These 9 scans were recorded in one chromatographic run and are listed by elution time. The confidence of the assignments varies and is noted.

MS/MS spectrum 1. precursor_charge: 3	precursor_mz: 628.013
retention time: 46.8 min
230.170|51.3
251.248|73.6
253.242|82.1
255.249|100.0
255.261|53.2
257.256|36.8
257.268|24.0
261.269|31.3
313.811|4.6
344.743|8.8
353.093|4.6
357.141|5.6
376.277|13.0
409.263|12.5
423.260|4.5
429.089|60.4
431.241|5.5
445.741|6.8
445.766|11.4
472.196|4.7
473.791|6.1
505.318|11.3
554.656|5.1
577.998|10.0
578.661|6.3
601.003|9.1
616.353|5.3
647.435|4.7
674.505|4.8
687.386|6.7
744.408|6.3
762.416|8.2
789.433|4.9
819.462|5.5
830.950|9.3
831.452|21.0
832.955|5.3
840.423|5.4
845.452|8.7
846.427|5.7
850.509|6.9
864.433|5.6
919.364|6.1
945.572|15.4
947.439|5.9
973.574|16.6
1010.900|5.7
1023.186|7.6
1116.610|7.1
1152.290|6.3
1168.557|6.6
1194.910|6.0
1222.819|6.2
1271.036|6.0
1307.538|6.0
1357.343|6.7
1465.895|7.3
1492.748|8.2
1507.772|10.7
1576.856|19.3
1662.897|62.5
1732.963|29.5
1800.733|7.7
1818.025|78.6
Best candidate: [TMT6plex]-EK[TMT6plex]EQM[Oxidation]EQEK[TMT6plex]
How sure: highly likely
Measured neutral mass: 1881.017 Da; Order not shown by the fragments: E1-E3, E6-Q7
Fragment assignments: 376.277: y1; 505.318: y2; 762.416: y4; 423.260: b3^2; 973.574: b4; 616.353: y3-NH3; 744.408: y4-H2O; 845.452: y5-CH4SO; 945.572: a4; 230.170: whole tag

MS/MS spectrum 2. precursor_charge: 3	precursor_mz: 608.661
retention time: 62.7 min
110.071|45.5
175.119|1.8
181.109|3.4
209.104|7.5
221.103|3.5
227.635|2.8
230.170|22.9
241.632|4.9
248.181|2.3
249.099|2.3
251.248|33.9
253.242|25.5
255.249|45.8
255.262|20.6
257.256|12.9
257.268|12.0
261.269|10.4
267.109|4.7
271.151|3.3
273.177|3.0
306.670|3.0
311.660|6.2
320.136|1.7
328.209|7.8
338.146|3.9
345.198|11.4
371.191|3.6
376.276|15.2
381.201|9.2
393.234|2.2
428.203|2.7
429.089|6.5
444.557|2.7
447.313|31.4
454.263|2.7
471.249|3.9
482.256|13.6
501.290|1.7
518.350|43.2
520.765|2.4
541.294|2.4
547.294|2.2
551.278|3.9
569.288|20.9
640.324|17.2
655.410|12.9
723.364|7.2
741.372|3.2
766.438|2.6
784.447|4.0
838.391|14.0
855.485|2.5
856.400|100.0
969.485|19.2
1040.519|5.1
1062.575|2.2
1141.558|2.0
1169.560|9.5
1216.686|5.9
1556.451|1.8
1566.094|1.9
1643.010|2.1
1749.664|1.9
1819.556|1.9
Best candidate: [TMT6plex]-DHSATDLAEHAAK[TMT6plex]
How sure: almost certain
Measured neutral mass: 1822.961 Da; Order not shown by the fragments: none
Fragment assignments: 376.276: y1; 447.313: y2; 518.350: y3; 655.410: y4; 328.209: y4^2; 784.447: y5; 855.485: y6; 345.198: b1; 482.256: b2; 241.632: b2^2; 569.288: b3; 640.324: b4; 741.372: b5; 371.191: b5^2; 856.400: b6; 969.485: b7; 1040.519: b8; 520.765: b8^2; 1169.560: b9; 766.438: y5-H2O; 551.278: b3-H2O; 311.660: b4-H2O^2; 723.364: b5-H2O; 838.391: b6-H2O; 454.263: a2; 541.294: a3; 181.109: int. HA-CO; 209.104: int. HA; 249.099: int. EH-H2O; 267.109: int. EH; 320.136: int. AEH-H2O; 338.146: int. AEH; 110.071: immonium H; 230.170: whole tag

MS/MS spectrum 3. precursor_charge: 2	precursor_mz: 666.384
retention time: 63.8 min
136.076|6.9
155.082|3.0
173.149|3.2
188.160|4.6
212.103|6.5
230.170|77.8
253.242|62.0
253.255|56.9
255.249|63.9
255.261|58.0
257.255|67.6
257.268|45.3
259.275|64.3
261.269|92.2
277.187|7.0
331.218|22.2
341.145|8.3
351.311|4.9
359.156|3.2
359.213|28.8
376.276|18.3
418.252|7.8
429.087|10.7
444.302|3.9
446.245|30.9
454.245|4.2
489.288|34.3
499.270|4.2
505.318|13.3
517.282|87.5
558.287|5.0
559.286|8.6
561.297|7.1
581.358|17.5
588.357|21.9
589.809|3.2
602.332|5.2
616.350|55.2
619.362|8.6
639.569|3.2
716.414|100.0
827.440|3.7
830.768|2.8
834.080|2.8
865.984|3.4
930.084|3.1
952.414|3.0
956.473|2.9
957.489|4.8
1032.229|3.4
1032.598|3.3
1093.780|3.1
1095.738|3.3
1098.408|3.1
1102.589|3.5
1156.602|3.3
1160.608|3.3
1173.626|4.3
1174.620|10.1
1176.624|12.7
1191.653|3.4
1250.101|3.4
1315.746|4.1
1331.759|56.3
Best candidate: [TMT6plex]-ESAVPNEK[TMT6plex]
How sure: almost certain
Measured neutral mass: 1330.753 Da; Order not shown by the fragments: none
Fragment assignments: 376.276: y1; 505.318: y2; 619.362: y3; 716.414: y4; 359.213: b1; 446.245: b2; 517.282: b3; 616.350: b4; 827.440: b6; 602.332: y3-NH3; 499.270: b3-H2O; 331.218: a1; 418.252: a2; 489.288: a3; 588.357: a4; 1331.759: precursor; 341.145: int. PNE; 230.170: whole tag

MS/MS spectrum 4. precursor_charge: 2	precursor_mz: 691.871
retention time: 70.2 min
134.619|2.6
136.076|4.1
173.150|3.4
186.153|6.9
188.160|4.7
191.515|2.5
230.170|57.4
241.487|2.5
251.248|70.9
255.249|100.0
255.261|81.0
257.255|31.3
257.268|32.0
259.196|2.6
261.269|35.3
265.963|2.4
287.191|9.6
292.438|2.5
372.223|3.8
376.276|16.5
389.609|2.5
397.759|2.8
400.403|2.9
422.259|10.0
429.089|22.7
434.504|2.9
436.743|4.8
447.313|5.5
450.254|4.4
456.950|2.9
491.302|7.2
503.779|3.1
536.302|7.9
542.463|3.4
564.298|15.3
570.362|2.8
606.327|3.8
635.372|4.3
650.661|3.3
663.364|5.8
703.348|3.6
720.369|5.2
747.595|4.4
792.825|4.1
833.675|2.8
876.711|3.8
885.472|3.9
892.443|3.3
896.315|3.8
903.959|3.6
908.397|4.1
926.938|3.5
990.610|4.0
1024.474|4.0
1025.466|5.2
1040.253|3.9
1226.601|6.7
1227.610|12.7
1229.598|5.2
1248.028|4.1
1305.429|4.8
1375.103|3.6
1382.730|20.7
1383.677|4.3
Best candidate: [TMT6plex]-GYNVNDDK[TMT6plex]
How sure: highly likely
Measured neutral mass: 1381.727 Da; Order not shown by the fragments: none
Fragment assignments: 376.276: y1; 491.302: y2; 606.327: y3; 720.369: y4; 287.191: b1; 450.254: b2; 564.298: b3; 663.364: b4; 892.443: b6; 703.348: y4-NH3; 259.196: a1; 422.259: a2; 536.302: a3; 635.372: a4; 1382.730: precursor; 136.076: immonium Y; 230.170: whole tag

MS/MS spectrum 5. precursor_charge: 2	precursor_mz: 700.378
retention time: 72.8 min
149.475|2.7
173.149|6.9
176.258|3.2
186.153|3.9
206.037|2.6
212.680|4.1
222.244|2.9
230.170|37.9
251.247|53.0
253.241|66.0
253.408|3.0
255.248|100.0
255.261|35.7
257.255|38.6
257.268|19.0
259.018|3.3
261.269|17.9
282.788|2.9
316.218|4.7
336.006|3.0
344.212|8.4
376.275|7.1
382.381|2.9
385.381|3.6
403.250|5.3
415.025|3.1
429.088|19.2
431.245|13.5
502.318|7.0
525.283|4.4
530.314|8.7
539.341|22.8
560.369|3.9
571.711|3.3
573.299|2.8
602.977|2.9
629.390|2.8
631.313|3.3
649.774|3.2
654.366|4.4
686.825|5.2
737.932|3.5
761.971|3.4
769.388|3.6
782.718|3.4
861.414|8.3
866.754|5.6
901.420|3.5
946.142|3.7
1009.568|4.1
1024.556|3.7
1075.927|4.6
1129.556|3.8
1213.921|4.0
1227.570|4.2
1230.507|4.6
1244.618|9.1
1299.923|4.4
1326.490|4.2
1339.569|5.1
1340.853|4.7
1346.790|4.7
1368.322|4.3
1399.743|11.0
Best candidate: [TMT6plex]-NSVTDDYK[TMT6plex]
How sure: highly likely
Measured neutral mass: 1398.741 Da; Order not shown by the fragments: none
Fragment assignments: 376.275: y1; 539.341: y2; 654.366: y3; 769.388: y4; 344.212: b1; 431.245: b2; 530.314: b3; 861.414: b6; 316.218: a1; 403.250: a2; 502.318: a3; 1399.743: precursor; 230.170: whole tag

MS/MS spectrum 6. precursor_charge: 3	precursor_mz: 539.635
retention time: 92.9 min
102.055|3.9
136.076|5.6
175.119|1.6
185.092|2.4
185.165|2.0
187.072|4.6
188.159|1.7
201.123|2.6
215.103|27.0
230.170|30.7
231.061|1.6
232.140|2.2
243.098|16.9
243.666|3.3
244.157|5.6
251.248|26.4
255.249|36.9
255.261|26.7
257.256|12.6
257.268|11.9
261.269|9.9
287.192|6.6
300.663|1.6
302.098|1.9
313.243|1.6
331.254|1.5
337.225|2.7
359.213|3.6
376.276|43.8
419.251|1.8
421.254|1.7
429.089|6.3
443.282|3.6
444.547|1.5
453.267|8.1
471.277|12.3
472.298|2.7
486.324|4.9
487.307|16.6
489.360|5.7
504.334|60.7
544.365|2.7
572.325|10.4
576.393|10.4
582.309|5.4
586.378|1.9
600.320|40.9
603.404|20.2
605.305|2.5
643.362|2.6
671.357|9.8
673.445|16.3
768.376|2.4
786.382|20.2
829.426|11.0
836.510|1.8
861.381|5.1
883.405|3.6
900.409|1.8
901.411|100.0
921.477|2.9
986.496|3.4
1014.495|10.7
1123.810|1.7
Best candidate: [TMT6plex]-GPSEADDLVQK[TMT6plex]
How sure: almost certain
Measured neutral mass: 1615.883 Da; Order not shown by the fragments: P2-S3
Fragment assignments: 376.276: y1; 504.334: y2; 603.404: y3; 287.192: b1; 471.277: b3; 600.320: b4; 671.357: b5; 786.382: b6; 901.411: b7; 1014.495: b8; 486.324: y2-H2O; 487.307: y2-NH3; 244.157: y2-NH3^2; 586.378: y3-NH3; 453.267: b3-H2O; 582.309: b4-H2O; 768.376: b6-H2O; 883.405: b7-H2O; 443.282: a3; 572.325: a4; 643.362: a5; 986.496: a8; 185.092: int. PS; 187.072: int. AD; 231.061: int. DD; 302.098: int. ADD; 102.055: immonium E; 230.170: whole tag

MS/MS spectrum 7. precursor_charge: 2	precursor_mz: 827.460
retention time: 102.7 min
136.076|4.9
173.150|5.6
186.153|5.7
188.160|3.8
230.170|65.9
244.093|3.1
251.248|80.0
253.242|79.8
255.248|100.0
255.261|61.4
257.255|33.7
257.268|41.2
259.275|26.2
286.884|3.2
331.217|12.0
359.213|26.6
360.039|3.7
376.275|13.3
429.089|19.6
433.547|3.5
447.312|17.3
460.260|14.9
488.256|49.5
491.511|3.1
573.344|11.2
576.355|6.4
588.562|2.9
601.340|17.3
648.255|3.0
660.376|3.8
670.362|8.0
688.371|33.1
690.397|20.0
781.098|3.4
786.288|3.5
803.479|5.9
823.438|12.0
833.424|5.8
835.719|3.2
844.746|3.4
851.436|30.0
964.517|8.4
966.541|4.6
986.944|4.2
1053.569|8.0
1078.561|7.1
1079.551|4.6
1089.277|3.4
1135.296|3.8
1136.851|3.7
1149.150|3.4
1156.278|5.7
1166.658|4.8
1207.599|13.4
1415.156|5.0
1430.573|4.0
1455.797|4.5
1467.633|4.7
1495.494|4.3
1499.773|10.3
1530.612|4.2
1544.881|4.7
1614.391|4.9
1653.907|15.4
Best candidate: [TMT6plex]-EEISYINEAK[TMT6plex]
How sure: almost certain
Measured neutral mass: 1652.905 Da; Order not shown by the fragments: none
Fragment assignments: 376.275: y1; 447.312: y2; 576.355: y3; 690.397: y4; 803.479: y5; 966.541: y6; 1053.569: y7; 1166.658: y8; 359.213: b1; 488.256: b2; 601.340: b3; 688.371: b4; 851.436: b5; 964.517: b6; 1078.561: b7; 1207.599: b8; 670.362: b4-H2O; 833.424: b5-H2O; 331.217: a1; 460.260: a2; 573.344: a3; 660.376: a4; 823.438: a5; 1653.907: precursor; 136.076: immonium Y; 230.170: whole tag

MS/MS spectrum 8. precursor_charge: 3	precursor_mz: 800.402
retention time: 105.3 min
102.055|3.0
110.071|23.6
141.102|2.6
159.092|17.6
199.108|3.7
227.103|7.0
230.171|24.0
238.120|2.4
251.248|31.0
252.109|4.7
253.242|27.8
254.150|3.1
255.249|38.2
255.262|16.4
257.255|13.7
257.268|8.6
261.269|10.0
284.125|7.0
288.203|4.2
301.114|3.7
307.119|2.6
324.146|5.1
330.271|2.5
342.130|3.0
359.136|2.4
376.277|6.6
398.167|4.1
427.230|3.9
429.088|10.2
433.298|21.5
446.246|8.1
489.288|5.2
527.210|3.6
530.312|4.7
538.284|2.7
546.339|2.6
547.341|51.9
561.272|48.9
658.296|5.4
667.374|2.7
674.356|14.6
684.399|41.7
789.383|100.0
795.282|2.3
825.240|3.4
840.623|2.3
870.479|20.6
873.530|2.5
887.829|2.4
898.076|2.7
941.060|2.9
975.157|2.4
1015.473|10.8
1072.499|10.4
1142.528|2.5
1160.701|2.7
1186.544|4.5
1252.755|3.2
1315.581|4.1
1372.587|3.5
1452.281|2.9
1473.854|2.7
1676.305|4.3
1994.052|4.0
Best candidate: [TMT6plex]-TDDIDPEGNETIWHNGK[TMT6plex]
How sure: almost certain
Measured neutral mass: 2398.184 Da; Order not shown by the fragments: T1-D2, P6-E7, T11-I12
Fragment assignments: 376.277: y1; 433.298: y2; 547.341: y3; 684.399: y4; 870.479: y5; 446.246: b2; 561.272: b3; 674.356: b4; 789.383: b5; 1015.473: b7; 1072.499: b8; 1186.544: b9; 1315.581: b10; 530.312: y3-NH3; 667.374: y4-NH3; 427.230: y5-NH3^2; 199.108: int. PE-CO; 227.103: int. PE; 252.109: int. HN; 284.125: int. PEG; 301.114: int. EGN; 324.146: int. WH; 342.130: int. DPE; 398.167: int. PEGN; 527.210: int. PEGNE; 102.055: immonium E; 110.071: immonium H; 159.092: immonium W; 230.171: whole tag

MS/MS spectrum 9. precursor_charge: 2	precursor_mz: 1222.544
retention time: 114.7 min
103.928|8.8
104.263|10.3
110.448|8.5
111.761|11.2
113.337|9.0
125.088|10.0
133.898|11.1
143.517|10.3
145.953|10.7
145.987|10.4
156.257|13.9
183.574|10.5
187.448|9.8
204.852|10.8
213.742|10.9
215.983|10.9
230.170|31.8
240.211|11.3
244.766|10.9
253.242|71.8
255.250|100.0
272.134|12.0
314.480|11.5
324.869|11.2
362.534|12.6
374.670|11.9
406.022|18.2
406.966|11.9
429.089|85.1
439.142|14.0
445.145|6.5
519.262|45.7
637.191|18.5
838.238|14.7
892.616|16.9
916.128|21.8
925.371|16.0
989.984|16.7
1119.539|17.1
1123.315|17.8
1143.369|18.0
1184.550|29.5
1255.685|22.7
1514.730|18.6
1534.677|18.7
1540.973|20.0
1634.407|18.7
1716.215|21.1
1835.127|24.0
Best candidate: [TMT6plex]-SSDYDSNFDTSGLESSYAGGR
How sure: about even
Measured neutral mass: 2443.073 Da
Fragment assignments: 1184.550: y12; 519.262: b3; 272.134: y3-NH3; 230.170: whole tag

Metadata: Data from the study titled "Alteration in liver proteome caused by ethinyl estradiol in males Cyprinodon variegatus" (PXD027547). The sample was obtained from Cyprinodon variegatus. Cleavage enzyme: trypsin. The mass spectrometer used for acquisition was LTQ Orbitrap Elite.